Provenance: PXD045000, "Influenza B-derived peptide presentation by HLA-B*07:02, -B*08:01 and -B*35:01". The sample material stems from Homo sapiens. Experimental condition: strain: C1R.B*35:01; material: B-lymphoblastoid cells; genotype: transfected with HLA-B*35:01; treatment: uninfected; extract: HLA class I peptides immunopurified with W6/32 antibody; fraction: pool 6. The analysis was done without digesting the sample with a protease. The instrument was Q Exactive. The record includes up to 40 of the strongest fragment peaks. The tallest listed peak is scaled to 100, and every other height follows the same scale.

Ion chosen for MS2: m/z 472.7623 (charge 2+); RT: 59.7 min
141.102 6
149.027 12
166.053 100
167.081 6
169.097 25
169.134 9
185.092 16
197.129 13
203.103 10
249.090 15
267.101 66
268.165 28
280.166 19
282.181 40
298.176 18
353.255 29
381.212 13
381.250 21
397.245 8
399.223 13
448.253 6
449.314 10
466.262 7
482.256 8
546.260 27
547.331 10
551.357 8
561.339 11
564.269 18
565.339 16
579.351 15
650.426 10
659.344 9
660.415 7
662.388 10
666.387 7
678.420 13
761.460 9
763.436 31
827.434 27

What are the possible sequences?
VPALPSLTM(ox)
Chance of being right: 99%
Also possible: none

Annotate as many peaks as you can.
ion	m/z
int(PA-CO)	141.102
y1+	166.053
int(PS-H2O)	167.081
int(PA)	169.097
a2+	169.134
int(PS)	185.092
b2+	197.129
y2-CH4SO+	203.103
y2-H2O+	249.090
y2+	267.101
b3+	268.165
int(LPS-H2O)	280.166
int(PAL)	282.181
int(LPS)	298.176
a4+	353.255
b4+	381.250
int(PSLT)	399.223
y5-H2O+	546.260
y5+	564.269
b6+	565.339
int(PALPSL)	579.351
a7+	650.426
y6-H2O+	659.344
b7+	678.420
b8-H2O+	761.460
y8-H2O+	827.434

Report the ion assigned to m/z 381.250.
Peak at m/z 381.250, assigned b4+: the first 4 residues (VPAL), charge 1+.